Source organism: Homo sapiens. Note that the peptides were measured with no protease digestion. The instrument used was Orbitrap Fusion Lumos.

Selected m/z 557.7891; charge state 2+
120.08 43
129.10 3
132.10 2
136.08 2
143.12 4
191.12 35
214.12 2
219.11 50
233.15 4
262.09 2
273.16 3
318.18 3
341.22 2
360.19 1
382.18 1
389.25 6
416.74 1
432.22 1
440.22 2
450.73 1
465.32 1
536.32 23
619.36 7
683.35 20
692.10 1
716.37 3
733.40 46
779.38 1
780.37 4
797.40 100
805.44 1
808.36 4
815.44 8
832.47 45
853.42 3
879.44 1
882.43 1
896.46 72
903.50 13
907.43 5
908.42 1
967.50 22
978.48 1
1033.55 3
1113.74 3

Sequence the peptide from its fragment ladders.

The precursor's neutral mass is 1113.564 Da, given m/z 557.7891 and charge 2+.

We read the y series from the C-terminus, starting from water plus a proton (19.018):
y1 132.10: +113.08 = L/I
y2 233.15: +101.05 = T
y3 389.25: +156.10 = R
y4 536.32: +147.07 = F
y5 683.35: +147.03 = M(+15.99)
y6 797.40: +114.05 = N
y7 896.46: +99.06 = V
y8 967.50: +71.04 = A
Remainder from the last y ion to MH+: 147.07 = F

Reading from the N-terminal end, the b series starts at a proton (1.007):
b2 219.11: +218.10 = a gap (could be A + F, in either order)
b3 318.18: +99.07 = V
b4 432.22: +114.04 = N
b ion 882.43: +450.21 = a gap that this step does not resolve
How far from the last b ion to MH+ minus water? 214.13 = a gap (could be L/I + T, in either order)

The peptide assignment is FAVNM(ox)FRTL, for which the calculated mass is 1113.564 Da. Note that the steps do not separate L from I.

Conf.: 99%
Fragment ions: immonium F at 120.08, y1 at 132.10, a2 at 191.12, int. VN at 214.12, b2 at 219.11, y2 at 233.15, int. NM(ox) at 262.09, b3 at 318.18, y3 at 389.25, b4 at 432.22, y7-NH3^2 at 440.22, y4 at 536.32, y5-CH4SO at 619.36, y5 at 683.35, y6-CH4SO at 733.40, y6-H2O at 779.38, y6-NH3 at 780.37, y6 at 797.40, y7-CH4SO at 832.47, y7-NH3 at 879.44, b7 at 882.43, y7 at 896.46, y8-CH4SO at 903.50, y8 at 967.50